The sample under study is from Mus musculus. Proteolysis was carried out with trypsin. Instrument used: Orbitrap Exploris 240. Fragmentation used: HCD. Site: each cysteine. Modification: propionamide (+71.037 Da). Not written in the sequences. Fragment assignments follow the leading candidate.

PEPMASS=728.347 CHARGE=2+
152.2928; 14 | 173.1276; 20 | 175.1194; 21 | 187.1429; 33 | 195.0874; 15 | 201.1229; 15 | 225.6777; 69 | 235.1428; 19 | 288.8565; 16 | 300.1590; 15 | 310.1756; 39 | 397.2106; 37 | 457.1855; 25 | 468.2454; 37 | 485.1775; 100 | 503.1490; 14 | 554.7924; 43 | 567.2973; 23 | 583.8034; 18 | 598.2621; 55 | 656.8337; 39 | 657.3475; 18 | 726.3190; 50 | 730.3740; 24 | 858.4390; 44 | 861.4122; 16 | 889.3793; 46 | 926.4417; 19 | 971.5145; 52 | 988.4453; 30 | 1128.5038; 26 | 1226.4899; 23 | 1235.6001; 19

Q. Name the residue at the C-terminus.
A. Lysine, K.

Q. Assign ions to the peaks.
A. 310.1756 -> y2, 397.2106 -> y3, 468.2454 -> y4, 730.3740 -> y6, 858.4390 -> y7, 971.5145 -> y8, 554.7924 -> y9++, 656.8337 -> y11++, 485.1775 -> b4, 598.2621 -> b5, 726.3190 -> b6, 889.3793 -> b7, 988.4453 -> b8, 1128.5038 -> b10-H2O, 457.1855 -> a4, 195.0874 -> GH internal

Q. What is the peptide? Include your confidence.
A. (+27.99)-DFGHIQYVASYK
Match confidence: 0.85